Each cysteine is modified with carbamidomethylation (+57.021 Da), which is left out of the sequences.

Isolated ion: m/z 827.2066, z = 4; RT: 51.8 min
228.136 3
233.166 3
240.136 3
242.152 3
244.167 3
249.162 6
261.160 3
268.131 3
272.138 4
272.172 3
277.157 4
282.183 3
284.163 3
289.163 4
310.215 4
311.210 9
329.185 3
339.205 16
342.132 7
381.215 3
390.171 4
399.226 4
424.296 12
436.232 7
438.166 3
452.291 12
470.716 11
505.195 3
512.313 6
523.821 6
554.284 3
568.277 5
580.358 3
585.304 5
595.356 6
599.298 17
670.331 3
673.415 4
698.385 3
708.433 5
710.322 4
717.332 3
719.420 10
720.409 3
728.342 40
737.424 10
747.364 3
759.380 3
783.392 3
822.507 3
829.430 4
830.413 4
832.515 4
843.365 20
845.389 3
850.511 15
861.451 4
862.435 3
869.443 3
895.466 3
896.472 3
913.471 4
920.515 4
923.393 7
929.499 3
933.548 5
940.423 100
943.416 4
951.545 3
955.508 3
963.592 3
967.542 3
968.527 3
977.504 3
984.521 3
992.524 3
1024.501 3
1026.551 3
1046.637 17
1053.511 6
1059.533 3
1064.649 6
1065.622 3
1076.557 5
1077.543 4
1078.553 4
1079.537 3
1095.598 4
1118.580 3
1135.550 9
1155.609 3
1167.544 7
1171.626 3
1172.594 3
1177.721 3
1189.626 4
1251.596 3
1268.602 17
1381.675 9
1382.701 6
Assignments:
289.163 → y2 +NR
436.232 → y3 +F
599.298 → y4 +Y
728.342 → y5 +E
843.365 → y6 +D
940.423 → y7 +P
470.716 → y7^2
1053.511 → y8 +I
1167.544 → y9 +N
1268.602 → y10 +T
1381.675 → y11 +I
869.443 → y14^2 +NNK
282.183 → b3 +LPA
339.205 → b4 +G
452.291 → b5 +L
737.424 → b8 +PTS
850.511 → b9 +L
963.592 → b10 +L
1064.649 → b11 +T
1177.721 → b12 +L
272.138 → y2-NH3
710.322 → y5-H2O
923.393 → y7-NH3
719.420 → b8-H2O
1046.637 → b11-H2O
311.210 → a4
424.296 → a5
228.136 → internal-NI
242.152 → internal-AGL
249.162 → internal-LY-CO
277.157 → internal-LY
329.185 → internal-ITN
342.132 → internal-PDE
399.226 → internal-LPTS
505.195 → internal-PDEY
512.313 → internal-PTSLL
Proposed sequence: LPAGLPTSLLTLYLDNNKITNIPDEYFNR (99%)
Elemental formula: C151H237N37O46 | Precursor error: +19.0 ppm | Intensity explained: 64% | Cleavages seen: 19 of 28 | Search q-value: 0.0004 | Taxon: Rattus norvegicus | Measured neutral mass: 3304.797 Da

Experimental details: Species listed for the study: Rattus norvegicus and Cavia porcellus. Sample conditions: run type: fraction series; material: cochlea (whole tissue); health: healthy; extract: SDS-PAGE in-gel trypsin digest; fraction: gel slice 4. Proteins were cut into peptides with trypsin. Fragmentation was carried out by HCD, with Q Exactive as the instrument.